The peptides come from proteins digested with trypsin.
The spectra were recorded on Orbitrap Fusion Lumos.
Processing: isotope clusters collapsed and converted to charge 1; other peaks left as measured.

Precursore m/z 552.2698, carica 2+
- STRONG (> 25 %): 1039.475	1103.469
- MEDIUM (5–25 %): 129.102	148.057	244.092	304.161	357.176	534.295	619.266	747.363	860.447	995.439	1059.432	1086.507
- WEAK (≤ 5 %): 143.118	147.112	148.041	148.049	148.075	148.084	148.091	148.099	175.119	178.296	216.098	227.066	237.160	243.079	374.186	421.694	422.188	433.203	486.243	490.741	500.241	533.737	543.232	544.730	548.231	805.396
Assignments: 175.119 (y1) | 216.098 (a2) | 227.066 (b2-NH3) | 244.092 (b2) | 304.161 (y2) | 357.176 (b3) | 374.186 (y6 2+) | 433.203 (y3) | 486.243 (y8-H2O 2+) | 548.231 (y4) | 619.266 (y5) | 747.363 (y6) | 860.447 (y7)
Interpretation: NELKADEER - 0.99
Elemental formula: C44H74N14O19; Share of listed intensity explained: 29%; Backbone bonds with an ion: 7 of 8; Order not shown by the fragments: N1-E2